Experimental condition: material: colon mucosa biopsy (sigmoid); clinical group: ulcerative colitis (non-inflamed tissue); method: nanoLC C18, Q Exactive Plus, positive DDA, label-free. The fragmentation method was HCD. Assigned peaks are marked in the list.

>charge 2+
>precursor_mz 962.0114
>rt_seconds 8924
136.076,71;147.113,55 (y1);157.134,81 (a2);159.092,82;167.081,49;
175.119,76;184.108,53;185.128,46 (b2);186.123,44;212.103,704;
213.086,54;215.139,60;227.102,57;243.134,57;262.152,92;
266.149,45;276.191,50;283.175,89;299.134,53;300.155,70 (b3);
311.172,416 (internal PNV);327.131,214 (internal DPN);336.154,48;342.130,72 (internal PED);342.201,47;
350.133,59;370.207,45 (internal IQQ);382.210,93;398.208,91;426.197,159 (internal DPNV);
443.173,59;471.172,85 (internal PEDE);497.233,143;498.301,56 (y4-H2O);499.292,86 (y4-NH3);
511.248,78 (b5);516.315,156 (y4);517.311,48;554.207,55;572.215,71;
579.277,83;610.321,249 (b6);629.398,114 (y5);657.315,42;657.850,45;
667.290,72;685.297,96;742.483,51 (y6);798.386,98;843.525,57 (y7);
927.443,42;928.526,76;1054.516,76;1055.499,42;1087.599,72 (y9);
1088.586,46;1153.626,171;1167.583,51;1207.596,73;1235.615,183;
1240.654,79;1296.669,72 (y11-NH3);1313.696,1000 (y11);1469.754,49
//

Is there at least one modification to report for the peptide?
None.

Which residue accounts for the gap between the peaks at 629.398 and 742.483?
A gap of 113.085 fits leucine or isoleucine (L/I), residue mass 113.084.

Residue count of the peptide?
The peptide is 17 residues long.

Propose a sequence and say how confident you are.
- AIDPNVPEDETLIQQIK | very high

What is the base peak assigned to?
The signal at m/z 1313.696 corresponds to y11, namely the last 11 residues (PEDETLIQQIK), charge 1+.

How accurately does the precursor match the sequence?
The calculated value is m/z 962.0071, and the resulting error is +4.5 ppm.

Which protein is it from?
Calcium-activated chloride channel regulator 1 (CLCA1, A8K7I4), residues 38 to 54.

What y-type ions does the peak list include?
y1, y4, y5, y6, y7, y9 and y11.